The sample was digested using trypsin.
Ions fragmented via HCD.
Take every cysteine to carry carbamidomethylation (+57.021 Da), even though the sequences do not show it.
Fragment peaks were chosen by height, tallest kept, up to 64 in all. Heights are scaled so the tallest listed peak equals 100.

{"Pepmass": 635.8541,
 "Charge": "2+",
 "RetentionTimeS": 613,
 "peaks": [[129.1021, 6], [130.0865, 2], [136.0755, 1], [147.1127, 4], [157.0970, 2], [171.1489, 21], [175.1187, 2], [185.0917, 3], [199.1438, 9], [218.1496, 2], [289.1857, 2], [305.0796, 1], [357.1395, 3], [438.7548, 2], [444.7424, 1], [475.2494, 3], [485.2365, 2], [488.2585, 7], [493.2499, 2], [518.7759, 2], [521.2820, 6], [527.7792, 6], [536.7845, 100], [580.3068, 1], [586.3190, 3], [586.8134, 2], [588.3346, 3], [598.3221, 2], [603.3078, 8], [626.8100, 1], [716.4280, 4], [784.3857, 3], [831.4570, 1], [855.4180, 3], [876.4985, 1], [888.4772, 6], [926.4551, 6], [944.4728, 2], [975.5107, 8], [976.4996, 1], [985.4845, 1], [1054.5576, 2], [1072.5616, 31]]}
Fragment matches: 147.1127 -> y1 +K, 218.1496 -> y2 +A, 289.1857 -> y3 +A, 475.2494 -> y5 +GE, 588.3346 -> y6 +I, 716.4280 -> y7 +K, 831.4570 -> y8 +D, 888.4772 -> y9 +G, 444.7424 -> y9 2+, 975.5107 -> y10 +S, 488.2585 -> y10 2+, 1072.5616 -> y11 +P, 536.7845 -> y11 2+, 586.3190 -> y12 2+ +V, 199.1438 -> b2 +VV, 129.1021 -> y1-H2O, 130.0865 -> y1-NH3, 1054.5576 -> y11-H2O, 527.7792 -> y11-H2O 2+, 171.1489 -> a2, 157.0970 -> int(PS-CO), 185.0917 -> int(PS), 357.1395 -> int(PSGD), 485.2365 -> int(PSGDK), 598.3221 -> int(PSGDKI)
Possible sequences:
1. VVPSGDKIGEAAK 99%
PTMs: none; Intensity explained: 84%; Bond coverage: 11 of 12; Termini: one end was not made by the enzyme; Residues whose order the peaks leave open: G9-E10